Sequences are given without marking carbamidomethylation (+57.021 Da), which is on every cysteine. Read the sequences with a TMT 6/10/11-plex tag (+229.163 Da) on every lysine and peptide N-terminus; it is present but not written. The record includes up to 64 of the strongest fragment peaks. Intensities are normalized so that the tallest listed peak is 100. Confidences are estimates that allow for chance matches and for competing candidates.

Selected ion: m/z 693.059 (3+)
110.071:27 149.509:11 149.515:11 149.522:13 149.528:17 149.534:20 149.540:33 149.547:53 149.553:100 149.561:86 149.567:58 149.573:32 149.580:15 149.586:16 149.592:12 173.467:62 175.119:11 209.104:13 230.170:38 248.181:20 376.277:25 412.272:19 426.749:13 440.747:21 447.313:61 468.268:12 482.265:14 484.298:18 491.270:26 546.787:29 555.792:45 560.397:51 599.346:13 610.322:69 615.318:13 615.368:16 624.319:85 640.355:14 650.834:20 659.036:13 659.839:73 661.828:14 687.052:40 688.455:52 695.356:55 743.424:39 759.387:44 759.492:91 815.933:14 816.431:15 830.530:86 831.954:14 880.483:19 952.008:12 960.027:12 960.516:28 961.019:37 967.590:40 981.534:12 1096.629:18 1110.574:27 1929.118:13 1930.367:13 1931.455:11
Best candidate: SVAQQHTEHAAQIAK [almost certain]
Mods: only the fixed ones; Formula: C84[13C]8H151N25[15N]2O27; Calculated mass: 2076.1482 Da; Bond coverage: 11 of 14; Observed mass: 2076.155 Da
Fragment matches:
m/z 110.071: H immonium
m/z 209.104: HA internal
m/z 230.170: tag ion
m/z 376.277: y1
m/z 440.747: b6(2+)
m/z 447.313: y2
m/z 482.265: b7-H2O(2+)
m/z 484.298: y7(2+)
m/z 491.270: b7(2+)
m/z 546.787: b8-H2O(2+)
m/z 555.792: b8(2+)
m/z 560.397: y3
m/z 599.346: y9(2+)
m/z 615.318: b9-H2O(2+)
m/z 615.368: b4
m/z 624.319: b9(2+)
m/z 650.834: b10-H2O(2+)
m/z 659.839: b10(2+)
m/z 687.052: prec-H2O(3+)
m/z 688.455: y4
m/z 695.356: b11(2+)
m/z 743.424: b5
m/z 759.387: b12(2+)
m/z 759.492: y5
m/z 815.933: b13(2+)
m/z 816.431: b13(2+) iso1
m/z 830.530: y6
m/z 880.483: b6
m/z 967.590: y7
m/z 981.534: b7
m/z 1096.629: y8
m/z 1110.574: b8

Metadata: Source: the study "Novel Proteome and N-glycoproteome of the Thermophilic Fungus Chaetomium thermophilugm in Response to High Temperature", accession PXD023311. Sampled organism(s): Thermochaetoides thermophila. Experimental condition: strain: CGMCC 3.17990; material: mycelium; medium: CCM medium; time: 3 days growth; temperature: 30, 50 and 55 °C mixed in one TMT set; fraction: 15. enzyme=trypsin. Instrument = Q Exactive Plus; fragmentation = HCD.